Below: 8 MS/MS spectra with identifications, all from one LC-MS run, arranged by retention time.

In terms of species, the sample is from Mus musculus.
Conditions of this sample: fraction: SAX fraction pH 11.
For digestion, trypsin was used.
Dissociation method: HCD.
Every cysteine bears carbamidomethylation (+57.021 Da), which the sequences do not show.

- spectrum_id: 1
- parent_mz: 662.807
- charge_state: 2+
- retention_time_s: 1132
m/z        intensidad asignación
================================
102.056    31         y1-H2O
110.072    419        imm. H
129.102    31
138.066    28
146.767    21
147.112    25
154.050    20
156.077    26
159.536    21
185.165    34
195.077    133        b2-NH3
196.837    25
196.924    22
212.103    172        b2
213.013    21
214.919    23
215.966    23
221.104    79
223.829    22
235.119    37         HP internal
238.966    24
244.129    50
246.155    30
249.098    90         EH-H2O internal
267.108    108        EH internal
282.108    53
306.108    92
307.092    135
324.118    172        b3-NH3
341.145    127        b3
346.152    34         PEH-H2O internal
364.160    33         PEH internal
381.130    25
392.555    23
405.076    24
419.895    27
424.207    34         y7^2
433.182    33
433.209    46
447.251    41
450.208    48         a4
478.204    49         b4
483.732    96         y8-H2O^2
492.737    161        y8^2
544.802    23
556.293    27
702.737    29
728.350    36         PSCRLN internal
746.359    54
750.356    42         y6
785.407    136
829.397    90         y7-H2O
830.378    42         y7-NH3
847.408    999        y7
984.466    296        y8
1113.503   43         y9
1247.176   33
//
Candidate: NPEHPSCRLNT, 90%
Mods: only the fixed ones
Bond coverage: 4 of 10
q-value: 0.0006
Residues whose order the peaks leave open: N1-P2, S6-T11

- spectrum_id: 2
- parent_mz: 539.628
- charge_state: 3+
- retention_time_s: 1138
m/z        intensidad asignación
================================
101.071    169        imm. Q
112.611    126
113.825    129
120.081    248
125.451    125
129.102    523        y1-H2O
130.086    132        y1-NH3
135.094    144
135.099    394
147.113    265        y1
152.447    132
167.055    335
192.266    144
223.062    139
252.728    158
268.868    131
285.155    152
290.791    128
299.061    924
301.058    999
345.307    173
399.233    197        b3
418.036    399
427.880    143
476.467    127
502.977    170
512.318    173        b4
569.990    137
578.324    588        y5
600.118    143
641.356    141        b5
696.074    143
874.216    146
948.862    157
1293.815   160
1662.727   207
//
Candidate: LREIEQNGVTRSSK, 90%
Mods: none
Bond coverage: 5 of 13
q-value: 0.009
Residues whose order the peaks leave open: L1-E3, Q6-V9, T10-S13

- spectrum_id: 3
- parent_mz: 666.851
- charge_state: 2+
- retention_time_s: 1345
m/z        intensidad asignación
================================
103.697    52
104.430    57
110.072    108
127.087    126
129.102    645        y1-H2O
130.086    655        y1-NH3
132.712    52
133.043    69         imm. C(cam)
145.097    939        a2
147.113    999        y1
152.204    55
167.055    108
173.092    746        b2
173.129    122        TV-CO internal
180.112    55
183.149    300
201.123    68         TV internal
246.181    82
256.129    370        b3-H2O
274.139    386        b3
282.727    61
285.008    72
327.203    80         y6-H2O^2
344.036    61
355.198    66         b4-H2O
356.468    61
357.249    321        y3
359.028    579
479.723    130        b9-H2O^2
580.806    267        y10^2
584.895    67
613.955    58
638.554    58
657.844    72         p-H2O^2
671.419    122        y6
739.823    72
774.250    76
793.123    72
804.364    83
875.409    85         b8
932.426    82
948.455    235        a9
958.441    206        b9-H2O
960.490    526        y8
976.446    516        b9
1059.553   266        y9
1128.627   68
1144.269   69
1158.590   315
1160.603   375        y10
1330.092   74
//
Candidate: TATVCERGTPIK, 99%
Mods: only the fixed ones
Bond coverage: 7 of 11
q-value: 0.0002
Residues whose order the peaks leave open: T1-A2, C5-E6, R7-G8, P10-I11

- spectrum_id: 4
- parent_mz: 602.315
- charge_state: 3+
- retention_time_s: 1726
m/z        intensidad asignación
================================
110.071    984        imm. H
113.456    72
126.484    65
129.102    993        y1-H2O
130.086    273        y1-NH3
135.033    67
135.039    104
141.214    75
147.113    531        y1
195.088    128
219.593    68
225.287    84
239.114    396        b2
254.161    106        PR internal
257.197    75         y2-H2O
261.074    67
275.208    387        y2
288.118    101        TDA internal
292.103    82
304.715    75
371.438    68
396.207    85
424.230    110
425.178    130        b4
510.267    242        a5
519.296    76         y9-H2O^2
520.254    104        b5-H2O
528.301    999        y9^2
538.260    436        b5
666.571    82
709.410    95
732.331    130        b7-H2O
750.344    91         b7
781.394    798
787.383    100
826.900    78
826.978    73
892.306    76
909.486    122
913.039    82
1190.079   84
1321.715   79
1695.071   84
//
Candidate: HTDAIPDPRAVNQDKK, 90%
Mods: none
Bond coverage: 6 of 15
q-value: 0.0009
Residues whose order the peaks leave open: H1-T2, D3-A4, P6-D7, P8-D14

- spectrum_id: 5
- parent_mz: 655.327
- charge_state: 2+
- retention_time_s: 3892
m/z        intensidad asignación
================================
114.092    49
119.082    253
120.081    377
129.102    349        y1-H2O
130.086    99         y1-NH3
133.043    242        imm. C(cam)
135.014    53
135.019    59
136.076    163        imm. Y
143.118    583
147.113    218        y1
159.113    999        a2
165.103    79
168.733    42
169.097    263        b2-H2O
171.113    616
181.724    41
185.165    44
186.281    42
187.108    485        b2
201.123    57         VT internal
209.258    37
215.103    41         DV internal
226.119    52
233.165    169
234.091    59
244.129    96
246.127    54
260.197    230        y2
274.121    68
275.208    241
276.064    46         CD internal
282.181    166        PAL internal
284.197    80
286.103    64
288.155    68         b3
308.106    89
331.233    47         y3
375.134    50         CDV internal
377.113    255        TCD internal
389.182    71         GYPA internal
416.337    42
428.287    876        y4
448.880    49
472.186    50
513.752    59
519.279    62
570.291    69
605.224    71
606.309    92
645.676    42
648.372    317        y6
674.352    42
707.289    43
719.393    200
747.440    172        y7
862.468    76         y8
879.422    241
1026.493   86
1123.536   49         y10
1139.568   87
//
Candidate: SVTCDVGYPALK, 99%
Mods: only the fixed ones
Bond coverage: 9 of 11
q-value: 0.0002
Residues whose order the peaks leave open: S1-V2, G7-Y8
Probably co-isolated: AVLFCLSEDKK, charge 2, m/z 655.35; its peaks: b2 171.113, y2 275.208, b3 284.197, y4 519.279, y5 606.309, y6 719.393, y7 879.422, y8 1026.493

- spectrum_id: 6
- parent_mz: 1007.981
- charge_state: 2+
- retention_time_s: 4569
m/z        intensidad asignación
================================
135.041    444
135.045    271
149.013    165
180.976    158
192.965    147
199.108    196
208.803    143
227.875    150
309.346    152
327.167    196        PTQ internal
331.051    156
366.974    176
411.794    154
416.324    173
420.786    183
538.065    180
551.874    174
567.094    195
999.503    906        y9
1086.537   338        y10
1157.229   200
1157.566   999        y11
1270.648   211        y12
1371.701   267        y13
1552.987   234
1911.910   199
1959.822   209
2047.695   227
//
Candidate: DDSPTQTLASPNACRLTPA, 90%
Mods: only the fixed ones
Bond coverage: 5 of 18
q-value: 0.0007
Residues whose order the peaks leave open: D1-Q6, P11-A19

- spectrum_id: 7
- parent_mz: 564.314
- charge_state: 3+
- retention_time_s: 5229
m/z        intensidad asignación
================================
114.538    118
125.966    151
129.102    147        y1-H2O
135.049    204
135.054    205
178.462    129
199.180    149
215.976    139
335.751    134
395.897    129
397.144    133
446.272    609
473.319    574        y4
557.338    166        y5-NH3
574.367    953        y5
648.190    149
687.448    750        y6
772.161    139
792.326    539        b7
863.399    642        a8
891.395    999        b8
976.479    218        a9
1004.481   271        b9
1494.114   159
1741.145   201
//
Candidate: DDNGRFSVLITGLRK, 90%
Mods: none
Bond coverage: 5 of 14
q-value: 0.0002
Residues whose order the peaks leave open: D1-S7, G12-K15

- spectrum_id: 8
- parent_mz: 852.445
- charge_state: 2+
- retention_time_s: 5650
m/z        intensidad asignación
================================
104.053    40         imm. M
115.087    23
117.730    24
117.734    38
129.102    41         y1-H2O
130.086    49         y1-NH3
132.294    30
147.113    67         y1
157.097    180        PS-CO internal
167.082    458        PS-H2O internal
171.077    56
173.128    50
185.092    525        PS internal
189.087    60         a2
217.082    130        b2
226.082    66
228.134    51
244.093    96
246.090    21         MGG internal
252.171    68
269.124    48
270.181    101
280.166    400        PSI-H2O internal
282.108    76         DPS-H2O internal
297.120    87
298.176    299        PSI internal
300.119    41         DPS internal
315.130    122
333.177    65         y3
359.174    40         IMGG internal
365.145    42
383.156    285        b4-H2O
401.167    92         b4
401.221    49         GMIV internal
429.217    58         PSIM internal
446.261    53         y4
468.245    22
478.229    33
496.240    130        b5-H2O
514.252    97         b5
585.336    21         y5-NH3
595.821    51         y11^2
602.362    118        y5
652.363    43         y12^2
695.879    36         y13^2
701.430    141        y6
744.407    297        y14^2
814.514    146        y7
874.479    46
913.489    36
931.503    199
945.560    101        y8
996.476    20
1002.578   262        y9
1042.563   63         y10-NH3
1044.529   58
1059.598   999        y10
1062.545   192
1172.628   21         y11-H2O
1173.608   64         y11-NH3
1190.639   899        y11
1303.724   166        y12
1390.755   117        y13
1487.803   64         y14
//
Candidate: TDPSIMGGMIVRIGEK, 99%
Mods: none
Bond coverage: 13 of 15
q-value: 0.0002
Residues whose order the peaks leave open: T1-D2, G14-E15